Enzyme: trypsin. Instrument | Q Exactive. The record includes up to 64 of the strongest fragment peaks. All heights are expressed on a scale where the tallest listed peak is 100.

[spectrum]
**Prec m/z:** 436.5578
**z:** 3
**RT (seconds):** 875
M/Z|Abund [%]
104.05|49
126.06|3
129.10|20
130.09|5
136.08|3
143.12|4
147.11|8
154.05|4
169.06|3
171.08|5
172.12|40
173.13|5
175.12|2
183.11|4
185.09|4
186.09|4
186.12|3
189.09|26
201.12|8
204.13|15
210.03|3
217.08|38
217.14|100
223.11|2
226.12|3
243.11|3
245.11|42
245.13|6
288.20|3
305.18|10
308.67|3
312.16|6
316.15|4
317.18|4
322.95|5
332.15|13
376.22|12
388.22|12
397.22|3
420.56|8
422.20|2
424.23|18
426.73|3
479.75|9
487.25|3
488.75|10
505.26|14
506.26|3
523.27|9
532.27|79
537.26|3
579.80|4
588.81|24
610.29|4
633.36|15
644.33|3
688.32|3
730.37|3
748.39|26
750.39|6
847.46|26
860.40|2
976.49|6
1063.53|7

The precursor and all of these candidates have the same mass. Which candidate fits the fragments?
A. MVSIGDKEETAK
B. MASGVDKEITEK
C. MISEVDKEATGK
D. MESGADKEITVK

Option C. The matched b and y ions number 2 for A, 2 for B, 16 for C and 2 for D.

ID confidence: 0.99
Ion assignments: 217.14 [a2]; 532.27 [y10^2]; 104.05 [immonium M]; 217.08 [internal SE]; 847.46 [y8]; 748.39 [y7]; 189.09 [internal SE-CO]; 588.81 [y11^2]; 129.10 [y1-H2O]; 424.23 [y8^2]; 204.13 [y2]; 633.36 [y6]; 505.26 [y5]; 376.22 [y4]; 305.18 [y3]; 488.75 [y9^2]; 523.27 [y10-H2O^2]; 479.75 [y9-H2O^2]; 201.12 [internal IS]; 147.11 [y1]; 1063.53 [y10]; 976.49 [y9]; 245.13 [b2]; 130.09 [y1-NH3]; 173.13 [internal IS-CO]; 183.11 [internal IS-H2O]; 316.15 [internal SEV]; 579.80 [y11-H2O^2]; 317.18 [y6^2]; 487.25 [y5-H2O]; 186.12 [y2-H2O]; 308.67 [y6-NH3^2]; 730.37 [y7-H2O]